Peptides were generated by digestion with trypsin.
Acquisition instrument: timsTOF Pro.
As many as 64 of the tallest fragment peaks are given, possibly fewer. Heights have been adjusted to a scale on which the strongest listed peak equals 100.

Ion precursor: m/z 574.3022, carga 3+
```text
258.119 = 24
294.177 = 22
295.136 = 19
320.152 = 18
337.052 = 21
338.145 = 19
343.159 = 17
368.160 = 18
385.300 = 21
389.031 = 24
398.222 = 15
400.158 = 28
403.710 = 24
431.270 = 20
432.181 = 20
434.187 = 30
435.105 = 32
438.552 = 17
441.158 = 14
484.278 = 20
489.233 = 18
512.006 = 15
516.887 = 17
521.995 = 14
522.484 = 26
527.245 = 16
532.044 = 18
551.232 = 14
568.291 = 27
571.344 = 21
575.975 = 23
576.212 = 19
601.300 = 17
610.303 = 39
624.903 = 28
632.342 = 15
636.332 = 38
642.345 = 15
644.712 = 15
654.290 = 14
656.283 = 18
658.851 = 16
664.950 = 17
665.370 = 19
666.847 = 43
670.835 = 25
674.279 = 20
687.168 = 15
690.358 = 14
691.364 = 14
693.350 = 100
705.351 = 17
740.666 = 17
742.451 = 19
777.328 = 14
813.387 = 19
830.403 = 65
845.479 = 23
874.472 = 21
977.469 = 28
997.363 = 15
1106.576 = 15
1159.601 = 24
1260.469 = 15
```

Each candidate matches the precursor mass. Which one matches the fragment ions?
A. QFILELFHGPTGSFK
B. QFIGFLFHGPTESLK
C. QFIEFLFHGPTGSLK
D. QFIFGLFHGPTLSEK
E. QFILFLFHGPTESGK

Candidate A, QFILELFHGPTGSFK. b and y ions that find a matching peak: 8 for A, 1 for B, 1 for C, 1 for D and 2 for E.

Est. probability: 99%
Annotation:
258.12,b2-H2O
294.18,y2
343.16,internal PTGS
484.28,b4-H2O
489.23,y9²⁺
568.29,precursor-H2O³⁺
601.30,y11-H2O²⁺
610.30,y11²⁺
636.33,y6
642.35,b11²⁺
666.85,y12²⁺
670.84,b12²⁺
693.35,y7
705.35,b13-H2O²⁺
813.39,y8-NH3
830.40,y8
874.47,b7-NH3
977.47,y9